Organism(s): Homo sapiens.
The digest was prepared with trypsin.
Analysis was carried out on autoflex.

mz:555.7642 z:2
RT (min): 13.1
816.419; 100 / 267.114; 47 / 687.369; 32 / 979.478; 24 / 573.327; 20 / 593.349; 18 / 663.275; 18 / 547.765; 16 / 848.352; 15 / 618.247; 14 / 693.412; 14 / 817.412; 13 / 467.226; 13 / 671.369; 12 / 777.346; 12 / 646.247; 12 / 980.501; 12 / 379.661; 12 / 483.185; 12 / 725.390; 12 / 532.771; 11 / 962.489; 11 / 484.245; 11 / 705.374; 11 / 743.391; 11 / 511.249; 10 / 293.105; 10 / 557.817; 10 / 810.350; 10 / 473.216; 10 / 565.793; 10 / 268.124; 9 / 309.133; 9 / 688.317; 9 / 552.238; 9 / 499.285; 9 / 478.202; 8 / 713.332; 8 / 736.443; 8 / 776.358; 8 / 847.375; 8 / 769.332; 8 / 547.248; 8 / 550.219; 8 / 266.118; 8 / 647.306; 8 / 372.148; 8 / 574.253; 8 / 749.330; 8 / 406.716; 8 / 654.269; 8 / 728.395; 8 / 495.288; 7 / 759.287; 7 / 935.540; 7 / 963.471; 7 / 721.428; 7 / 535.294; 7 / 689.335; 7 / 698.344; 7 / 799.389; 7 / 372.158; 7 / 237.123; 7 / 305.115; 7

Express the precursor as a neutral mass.
1109.514 Da, found by subtracting 1.00728 from the m/z and multiplying the difference by 2.

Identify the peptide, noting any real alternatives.
MYENQQLGK (0.99)

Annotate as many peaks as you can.
267.114: a2, 372.148: int. ENQ, 547.248: p-NH3 2+, 573.327: y5, 687.369: y6, 799.389: y7-NH3, 816.419: y7, 979.478: y8

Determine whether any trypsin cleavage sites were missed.
No, none.

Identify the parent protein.
Unconventional myosin-IXb (MYO9B, Q13459), residues 202 to 210.

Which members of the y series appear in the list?
y5, y6, y7 and y8.